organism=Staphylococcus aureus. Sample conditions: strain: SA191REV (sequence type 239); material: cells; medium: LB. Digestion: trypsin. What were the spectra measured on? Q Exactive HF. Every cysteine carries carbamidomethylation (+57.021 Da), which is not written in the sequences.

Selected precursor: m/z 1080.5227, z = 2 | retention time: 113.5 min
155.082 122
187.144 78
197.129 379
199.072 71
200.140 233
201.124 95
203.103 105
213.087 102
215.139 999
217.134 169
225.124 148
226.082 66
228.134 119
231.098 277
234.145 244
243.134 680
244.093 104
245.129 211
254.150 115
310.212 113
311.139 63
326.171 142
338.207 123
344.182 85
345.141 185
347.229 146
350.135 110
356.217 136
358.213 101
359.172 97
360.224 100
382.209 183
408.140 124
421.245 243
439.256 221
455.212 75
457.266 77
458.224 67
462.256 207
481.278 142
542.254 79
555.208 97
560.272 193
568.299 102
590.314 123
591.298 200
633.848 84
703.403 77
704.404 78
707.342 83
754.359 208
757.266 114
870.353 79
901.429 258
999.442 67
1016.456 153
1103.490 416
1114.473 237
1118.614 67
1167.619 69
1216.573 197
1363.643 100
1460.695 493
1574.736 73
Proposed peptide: EIITENPFLSDFYEDISK
Confidence: 99%
Share of listed intensity explained: 72%
Cleavages seen: 15 of 17
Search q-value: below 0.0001
Measured neutral mass: 2159.031 Da
Residues whose order the peaks leave open: E1-I2, S17-K18
Matched peaks: {"234.145": "y2", "347.229": "y3", "462.256": "y4", "591.298": "y5", "754.359": "y6", "901.429": "y7", "1016.456": "y8", "1103.490": "y9", "1216.573": "y10", "1363.643": "y11", "1460.695": "y12", "1574.736": "y13", "243.134": "b2", "356.217": "b3", "457.266": "b4", "225.124": "b2-H2O", "338.207": "b3-H2O", "439.256": "b4-H2O", "568.299": "b5-H2O", "215.139": "a2", "201.124": "LS internal", "203.103": "TE-CO internal", "213.087": "TE-H2O internal", "217.134": "PF-CO internal", "226.082": "EN-H2O internal", "231.098": "TE internal", "244.093": "EN internal", "245.129": "PF internal", "311.139": "FY internal", "326.171": "ITE-H2O internal", "344.182": "ITE internal", "345.141": "TEN internal", "350.135": "SDF internal", "358.213": "PFL internal", "359.172": "NPF internal", "408.140": "YED internal", "458.224": "ITEN internal", "555.208": "DFYE internal", "560.272": "PFLSD internal", "707.342": "PFLSDF internal"}
Probably co-isolated: NIPGVQVTTAQGLNVLDITNADSLVITEAAAK, 3+, precursor 1079.58. Ions: b2 228.134, y4 360.224, b4 382.209, b5 481.278, y6 590.314, y7 703.403